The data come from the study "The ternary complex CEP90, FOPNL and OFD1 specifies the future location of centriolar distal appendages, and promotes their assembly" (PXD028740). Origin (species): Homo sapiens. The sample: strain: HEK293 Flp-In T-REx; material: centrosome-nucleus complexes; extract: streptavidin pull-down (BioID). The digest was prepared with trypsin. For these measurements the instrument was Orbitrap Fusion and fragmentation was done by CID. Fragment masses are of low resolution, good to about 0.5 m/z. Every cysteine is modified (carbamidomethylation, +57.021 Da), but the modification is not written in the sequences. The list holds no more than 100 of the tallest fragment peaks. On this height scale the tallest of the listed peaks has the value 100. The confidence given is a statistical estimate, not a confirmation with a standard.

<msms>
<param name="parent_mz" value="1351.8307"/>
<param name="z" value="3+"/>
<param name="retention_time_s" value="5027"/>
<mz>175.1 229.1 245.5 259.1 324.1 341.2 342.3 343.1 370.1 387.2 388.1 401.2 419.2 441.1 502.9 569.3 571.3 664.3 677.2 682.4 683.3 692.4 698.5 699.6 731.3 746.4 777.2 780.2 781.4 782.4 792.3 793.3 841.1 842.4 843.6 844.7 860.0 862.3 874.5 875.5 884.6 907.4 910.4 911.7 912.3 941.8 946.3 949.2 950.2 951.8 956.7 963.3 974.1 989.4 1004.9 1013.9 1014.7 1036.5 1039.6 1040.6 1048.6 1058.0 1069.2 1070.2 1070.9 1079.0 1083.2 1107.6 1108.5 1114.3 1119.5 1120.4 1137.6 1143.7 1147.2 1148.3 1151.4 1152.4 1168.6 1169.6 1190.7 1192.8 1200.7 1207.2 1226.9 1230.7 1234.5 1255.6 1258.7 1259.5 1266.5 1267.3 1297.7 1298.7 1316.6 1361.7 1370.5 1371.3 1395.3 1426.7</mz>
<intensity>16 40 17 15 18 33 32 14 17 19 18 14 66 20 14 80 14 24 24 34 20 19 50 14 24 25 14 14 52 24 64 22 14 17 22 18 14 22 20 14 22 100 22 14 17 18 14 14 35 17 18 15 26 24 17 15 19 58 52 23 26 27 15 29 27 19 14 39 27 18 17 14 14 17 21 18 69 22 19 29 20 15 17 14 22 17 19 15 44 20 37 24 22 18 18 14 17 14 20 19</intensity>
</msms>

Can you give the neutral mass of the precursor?
4052.470 Da, found by subtracting 1.00728 from the m/z and multiplying the difference by 3.

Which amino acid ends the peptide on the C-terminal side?
The residue is arginine (R).

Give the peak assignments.
y1 at 175.1 | y3 at 419.2 | y5 at 677.2 | y6 at 792.3 | y7 at 907.4 | y8 at 1036.5 | y9 at 1151.4 | y10 at 1266.5 | y11 2+ at 698.5 | y16 2+ at 1013.9 | b2 at 229.1 | b6 at 682.4 | b7 at 781.4 | b9 at 1039.6 | b10 at 1168.6 | b12 at 1426.7 | b16 2+ at 950.2 | b17 2+ at 1014.7 | b19 2+ at 1143.7 | b6 isotope at 683.3 | b7 isotope at 782.4 | y6 isotope at 793.3 | b9 isotope at 1040.6 | y9 isotope at 1152.4 | y10 isotope at 1267.3

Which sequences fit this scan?
EVLPDQVEEEEENDDQEEEEEDEDDEDDEEEDR 99%

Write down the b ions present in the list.
b2, b6, b7, b9, b10, b12, b16, b17 and b19.